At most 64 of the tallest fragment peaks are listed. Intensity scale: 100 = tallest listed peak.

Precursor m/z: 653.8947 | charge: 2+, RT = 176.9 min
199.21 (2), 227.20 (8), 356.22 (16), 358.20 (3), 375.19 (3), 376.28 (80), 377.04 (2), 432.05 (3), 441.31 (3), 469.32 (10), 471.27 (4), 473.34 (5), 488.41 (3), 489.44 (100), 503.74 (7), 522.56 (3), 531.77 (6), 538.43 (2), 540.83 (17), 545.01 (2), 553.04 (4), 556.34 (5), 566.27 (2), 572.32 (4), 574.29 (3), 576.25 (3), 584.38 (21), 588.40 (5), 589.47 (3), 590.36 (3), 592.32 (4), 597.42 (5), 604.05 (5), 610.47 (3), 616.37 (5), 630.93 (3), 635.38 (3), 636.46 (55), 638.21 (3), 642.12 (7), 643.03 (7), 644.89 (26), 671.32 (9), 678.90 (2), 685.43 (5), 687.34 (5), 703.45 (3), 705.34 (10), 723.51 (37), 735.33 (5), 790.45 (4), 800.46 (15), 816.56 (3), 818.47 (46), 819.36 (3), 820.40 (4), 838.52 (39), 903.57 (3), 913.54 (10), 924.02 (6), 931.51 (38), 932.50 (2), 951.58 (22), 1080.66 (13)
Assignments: 199.21 [a(2)] | 227.20 [b(2)] | 356.22 [b(3)] | 358.20 [y(1)-H2O] | 376.28 [y(1)] | 441.31 [a(4)] | 469.32 [b(4)] | 489.44 [y(2)] | 540.83 [y(7)²⁺] | 556.34 [a(5)] | 566.27 [b(5)-H2O] | 584.38 [b(5)] | 597.42 [y(8)²⁺] | 636.46 [y(3)] | 644.89 [parent-H2O²⁺] | 671.32 [b(6)] | 723.51 [y(4)] | 790.45 [a(7)] | 800.46 [b(7)-H2O] | 818.47 [b(7)] | 819.36 [b(7) isotope] | 820.40 [y(5)-H2O] | 838.52 [y(5)] | 903.57 [a(8)] | 913.54 [b(8)-H2O] | 931.51 [b(8)] | 932.50 [b(8) isotope] | 951.58 [y(6)] | 1080.66 [y(7)]
Peptide: LLELDSFLK[TMT6plex]
Conf.: almost certain, 99%
Modifications: a TMT 6/10/11-plex tag on K9 | Theoretical neutral mass: 1305.7747 Da | Precursor mass error: +0.1 ppm | Share of listed intensity explained: 81% | Cleavages seen: 8 of 8 | Source protein: Proteasome activator complex subunit 3 (PSME3, P61289) | Residues: 38-46 | Taxon: Homo sapiens | Observed mass: 1305.775 Da | Stretches of unproven order: none

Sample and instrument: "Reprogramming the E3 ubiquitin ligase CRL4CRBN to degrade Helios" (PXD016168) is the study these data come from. Source organism: Homo sapiens. Conditions of this sample: run type: fraction series; strain: Jurkat; material: cells; health: T-cell acute lymphoblastic leukemia cell line; time: 4 hours; tmt channels: vehicle (DMSO) x3, ALV1 1 µM, ALV2 1 µM; fraction: 7. For digestion, trypsin was used. Fragmentation by CID; spectra measured on Orbitrap Fusion Lumos. Fragments were measured at unit resolution, so match them within 0.5 m/z.